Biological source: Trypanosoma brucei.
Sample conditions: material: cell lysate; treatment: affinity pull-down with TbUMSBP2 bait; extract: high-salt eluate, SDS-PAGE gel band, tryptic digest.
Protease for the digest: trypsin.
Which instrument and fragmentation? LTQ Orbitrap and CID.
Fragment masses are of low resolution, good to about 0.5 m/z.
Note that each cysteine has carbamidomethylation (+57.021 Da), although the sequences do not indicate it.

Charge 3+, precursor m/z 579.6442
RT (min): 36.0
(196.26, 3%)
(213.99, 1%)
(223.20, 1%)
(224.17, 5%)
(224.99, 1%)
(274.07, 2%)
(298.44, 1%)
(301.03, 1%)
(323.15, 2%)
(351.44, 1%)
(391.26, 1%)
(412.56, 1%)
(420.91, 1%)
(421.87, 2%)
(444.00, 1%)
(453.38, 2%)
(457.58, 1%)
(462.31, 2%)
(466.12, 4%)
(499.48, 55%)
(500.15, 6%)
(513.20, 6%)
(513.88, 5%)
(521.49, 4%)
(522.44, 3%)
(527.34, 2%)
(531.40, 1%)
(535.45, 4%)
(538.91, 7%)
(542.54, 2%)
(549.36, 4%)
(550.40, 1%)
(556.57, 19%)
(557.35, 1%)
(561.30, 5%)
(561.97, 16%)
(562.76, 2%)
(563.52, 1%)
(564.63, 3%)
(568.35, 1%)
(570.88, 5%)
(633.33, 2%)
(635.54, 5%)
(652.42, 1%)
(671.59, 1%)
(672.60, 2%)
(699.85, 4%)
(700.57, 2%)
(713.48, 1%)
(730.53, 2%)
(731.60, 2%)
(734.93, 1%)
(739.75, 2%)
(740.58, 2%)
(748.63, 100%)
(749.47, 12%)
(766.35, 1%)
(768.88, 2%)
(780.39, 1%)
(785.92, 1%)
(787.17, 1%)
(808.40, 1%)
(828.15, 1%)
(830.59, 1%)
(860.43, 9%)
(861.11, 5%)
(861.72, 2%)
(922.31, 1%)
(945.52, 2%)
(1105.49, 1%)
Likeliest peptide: QLPEVTFNFNRPFK (very high, 99%)
Elemental formula: C82H121N21O21; Monoisotopic mass: 1735.9046 Da; Error: +3.6 ppm; From protein: Lysine--tRNA ligase (Tb08.29O9.340, Q580G3); Taxon: Trypanosoma brucei; Precursor neutral mass: 1735.911 Da
Fragment ions: {"y3^2": 196.26, "y8^2": 535.45, "y10^2": 635.54, "y11^2": 699.85, "y12^2": 748.63, "y12^3": 499.48, "b9^2": 538.91, "b2-18": 224.17, "b5-18": 549.36, "b5-18 M+1": 550.40}